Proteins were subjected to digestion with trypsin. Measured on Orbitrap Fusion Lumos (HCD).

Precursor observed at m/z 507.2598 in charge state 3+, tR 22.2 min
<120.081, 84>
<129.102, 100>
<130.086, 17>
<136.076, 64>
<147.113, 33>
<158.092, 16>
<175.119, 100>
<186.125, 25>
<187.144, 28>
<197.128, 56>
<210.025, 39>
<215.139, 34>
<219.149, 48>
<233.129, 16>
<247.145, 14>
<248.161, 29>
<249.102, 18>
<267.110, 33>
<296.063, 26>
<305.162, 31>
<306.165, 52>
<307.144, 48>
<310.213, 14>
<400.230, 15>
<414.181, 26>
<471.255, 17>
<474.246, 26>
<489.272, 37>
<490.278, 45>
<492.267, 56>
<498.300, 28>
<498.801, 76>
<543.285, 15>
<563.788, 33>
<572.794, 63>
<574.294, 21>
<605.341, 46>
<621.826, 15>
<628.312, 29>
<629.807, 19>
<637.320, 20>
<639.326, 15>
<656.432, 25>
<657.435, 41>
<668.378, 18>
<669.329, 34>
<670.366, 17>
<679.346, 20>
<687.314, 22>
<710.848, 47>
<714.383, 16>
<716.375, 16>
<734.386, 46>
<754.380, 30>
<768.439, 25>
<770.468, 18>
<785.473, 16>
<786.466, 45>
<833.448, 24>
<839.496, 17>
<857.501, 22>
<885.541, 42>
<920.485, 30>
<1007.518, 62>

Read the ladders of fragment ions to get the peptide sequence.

Neutral precursor mass: 1518.758 Da, from m/z 507.2598 at charge 3+.

y ions in order from the C-terminus, measured from water plus a proton (19.018):
y1 147.113: +128.095 = K
y2 307.144: +160.031 = C(+57.02)
y3 492.267: +185.123 = K(+57.02)
y4 605.341: +113.074 = L/I
y5 734.386: +129.045 = E
y6 833.448: +99.062 = V
y7 920.485: +87.037 = S
y8 1007.518: +87.033 = S
Remaining mass between the last y ion and MH+: 512.25 = a stretch that the mass alone does not identify

b series, read from the N-terminus, beginning at a proton (1.007):
b2 247.145: +246.138 = possibly F + V
b? 687.314: +440.169 = a stretch that the mass alone does not identify

Across the two ladders, b 247.145 to the complement of y 1007.518: 266.11 = possibly E + H

So far the sequence reads [246.138 Da][266.11 Da]SSVELK[Carbamidomethyl]C[Carbamidomethyl]K, with masses in place of the unread parts. L is written for L/I.

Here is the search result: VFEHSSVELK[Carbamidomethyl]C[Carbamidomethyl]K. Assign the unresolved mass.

246.138 = VF (calculated 246.137)
266.11 = EH (calculated 266.102)
Peptide mass: 1518.750 Da (calculated).

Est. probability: 90%
Matched peaks: 147.113: y1+; 307.144: y2+; 492.267: y3+; 605.341: y4+; 734.386: y5+; 833.448: y6+; 920.485: y7+; 1007.518: y8+; 572.794: y9++; 637.320: y10++; 710.848: y11++; 247.145: b2+; 687.314: b6+; 129.102: y1-H2O+; 130.086: y1-NH3+; 474.246: y3-H2O+; 716.375: y5-H2O+; 563.788: y9-H2O++; 628.312: y10-H2O++; 219.149: a2+; 120.081: imm. F